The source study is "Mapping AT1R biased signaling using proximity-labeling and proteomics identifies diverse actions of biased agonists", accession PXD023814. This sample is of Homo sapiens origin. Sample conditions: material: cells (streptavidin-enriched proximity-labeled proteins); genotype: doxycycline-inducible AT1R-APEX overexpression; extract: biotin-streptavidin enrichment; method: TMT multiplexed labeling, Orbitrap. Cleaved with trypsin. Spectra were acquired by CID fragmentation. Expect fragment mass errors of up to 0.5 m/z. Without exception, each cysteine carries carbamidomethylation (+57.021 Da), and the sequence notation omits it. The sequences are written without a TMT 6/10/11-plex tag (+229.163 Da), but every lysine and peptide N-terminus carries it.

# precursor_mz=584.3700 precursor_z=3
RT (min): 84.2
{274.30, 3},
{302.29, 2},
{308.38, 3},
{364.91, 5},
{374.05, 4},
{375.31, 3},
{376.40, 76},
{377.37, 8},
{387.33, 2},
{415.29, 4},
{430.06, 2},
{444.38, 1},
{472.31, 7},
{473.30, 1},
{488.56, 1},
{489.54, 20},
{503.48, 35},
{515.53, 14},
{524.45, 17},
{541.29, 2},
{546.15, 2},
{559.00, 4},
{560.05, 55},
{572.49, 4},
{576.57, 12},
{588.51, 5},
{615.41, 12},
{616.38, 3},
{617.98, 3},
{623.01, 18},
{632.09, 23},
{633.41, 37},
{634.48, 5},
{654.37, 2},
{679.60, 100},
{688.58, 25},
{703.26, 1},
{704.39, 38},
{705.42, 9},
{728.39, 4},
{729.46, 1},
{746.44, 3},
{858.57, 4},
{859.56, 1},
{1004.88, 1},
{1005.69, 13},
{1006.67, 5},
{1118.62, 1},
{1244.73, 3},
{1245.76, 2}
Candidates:
#1 LTFIPGFIGSLK - 99%
Modified residues: only the fixed ones; Chemical formula: C80[13C]8H141N15[15N]2O19; Calculated mass: 1750.0799 Da; Share of listed intensity explained: 90%; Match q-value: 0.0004
Fragment ions: 376.40 -> y1; 489.54 -> y2; 576.57 -> y3; 633.41 -> y4; 746.44 -> y5; 374.05 -> y5++; 524.45 -> y8++; 654.37 -> y10++; 444.38 -> b2; 704.39 -> b4; 858.57 -> b6; 1005.69 -> b7; 503.48 -> b7++; 560.05 -> b8++; 588.51 -> b9++; 632.09 -> b10++; 688.58 -> b11++; 615.41 -> y4-H2O; 515.53 -> y8-H2O++; 1244.73 -> b10-H2O; 623.01 -> b10-H2O++; 679.60 -> b11-H2O++; 377.37 -> y1 isotope; 634.48 -> y4 isotope; 705.42 -> b4 isotope; 859.56 -> b6 isotope; 1006.67 -> b7 isotope; 1245.76 -> b10-H2O isotope